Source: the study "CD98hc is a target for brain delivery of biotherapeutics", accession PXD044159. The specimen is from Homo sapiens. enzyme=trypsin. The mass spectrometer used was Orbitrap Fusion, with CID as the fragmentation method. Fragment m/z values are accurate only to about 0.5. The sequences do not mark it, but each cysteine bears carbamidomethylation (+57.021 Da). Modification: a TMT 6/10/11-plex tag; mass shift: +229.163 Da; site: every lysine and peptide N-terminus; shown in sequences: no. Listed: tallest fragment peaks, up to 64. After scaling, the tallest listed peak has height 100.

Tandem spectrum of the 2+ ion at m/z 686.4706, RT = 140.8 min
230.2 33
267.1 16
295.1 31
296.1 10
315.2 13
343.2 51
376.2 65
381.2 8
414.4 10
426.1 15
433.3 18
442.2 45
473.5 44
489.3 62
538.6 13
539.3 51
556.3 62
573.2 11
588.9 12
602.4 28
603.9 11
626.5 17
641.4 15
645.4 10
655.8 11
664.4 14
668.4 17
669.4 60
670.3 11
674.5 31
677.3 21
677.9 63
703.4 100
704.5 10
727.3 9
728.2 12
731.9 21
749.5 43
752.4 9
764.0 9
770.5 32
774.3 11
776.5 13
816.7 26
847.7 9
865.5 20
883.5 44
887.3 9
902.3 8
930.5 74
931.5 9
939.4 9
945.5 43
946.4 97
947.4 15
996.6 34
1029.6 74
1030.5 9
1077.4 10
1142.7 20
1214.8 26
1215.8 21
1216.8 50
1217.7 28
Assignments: y1 +K at 376.2, y2 +I at 489.3, y3 +I at 602.4, y4 +T at 703.4, y5 +I at 816.7, y6 +N at 930.5, y7 +V at 1029.6, b1 +L at 343.2, b2 +V at 442.2, b3 +N at 556.3, b4 +I at 669.4, b5 +T at 770.5, b6 +I at 883.5, b7 +I at 996.6, b3-NH3 at 539.3, b5-H2O at 752.4, b6-H2O at 865.5, a1 at 315.2, a2 at 414.4, a4 at 641.4, precursor-H2O++ at 677.3, b4 M+1 at 670.3, y4 M+1 at 704.5, y6 M+1 at 931.5, y7 M+1 at 1030.5
Putative peptide: LVNITIIK
How sure: 65%
Alternatives: IVNITILK - 35%
Leucine and isoleucine cannot be told apart here.